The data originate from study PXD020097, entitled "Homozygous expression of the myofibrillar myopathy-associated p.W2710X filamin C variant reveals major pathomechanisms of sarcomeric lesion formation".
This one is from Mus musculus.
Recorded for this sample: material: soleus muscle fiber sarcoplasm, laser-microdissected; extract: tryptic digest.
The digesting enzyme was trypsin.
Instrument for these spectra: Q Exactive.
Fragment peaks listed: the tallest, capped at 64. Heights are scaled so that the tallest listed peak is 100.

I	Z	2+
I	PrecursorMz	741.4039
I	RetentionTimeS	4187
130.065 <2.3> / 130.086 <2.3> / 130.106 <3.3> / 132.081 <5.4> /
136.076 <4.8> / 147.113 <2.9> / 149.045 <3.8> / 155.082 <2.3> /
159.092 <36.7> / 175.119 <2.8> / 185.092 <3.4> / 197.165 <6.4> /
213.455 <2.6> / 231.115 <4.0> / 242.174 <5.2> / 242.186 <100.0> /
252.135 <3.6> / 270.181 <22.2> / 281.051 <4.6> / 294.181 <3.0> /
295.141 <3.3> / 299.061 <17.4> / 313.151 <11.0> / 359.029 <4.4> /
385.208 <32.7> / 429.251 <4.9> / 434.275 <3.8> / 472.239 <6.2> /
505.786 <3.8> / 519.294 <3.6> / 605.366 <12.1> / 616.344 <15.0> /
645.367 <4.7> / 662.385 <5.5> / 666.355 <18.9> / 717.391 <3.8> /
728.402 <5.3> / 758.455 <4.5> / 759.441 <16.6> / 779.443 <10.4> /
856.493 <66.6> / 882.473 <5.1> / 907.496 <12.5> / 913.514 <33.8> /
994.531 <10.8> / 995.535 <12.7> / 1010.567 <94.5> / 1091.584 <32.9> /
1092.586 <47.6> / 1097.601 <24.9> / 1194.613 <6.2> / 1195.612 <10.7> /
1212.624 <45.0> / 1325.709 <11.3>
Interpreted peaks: 147.113 is y1 +K | 294.181 is y2 +F | 605.366 is y5 +PIT | 662.385 is y6 +G | 759.441 is y7 +P | 856.493 is y8 +P | 913.514 is y9 +G | 1010.567 is y10 +P | 505.786 is y10^2+ | 1097.601 is y11 +S | 1212.624 is y12 +D | 1325.709 is y13 +L | 270.181 is b2 +(cam)-VL | 385.208 is b3 +D | 472.239 is b4 +S | 130.086 is y1-17 | 1194.613 is y12-18 | 242.186 is a2 | 155.082 is int PG | 185.092 is int SP | 252.135 is int PGP
Call: (cam)-VLDSPGPPGPITFK
Conf.: leaning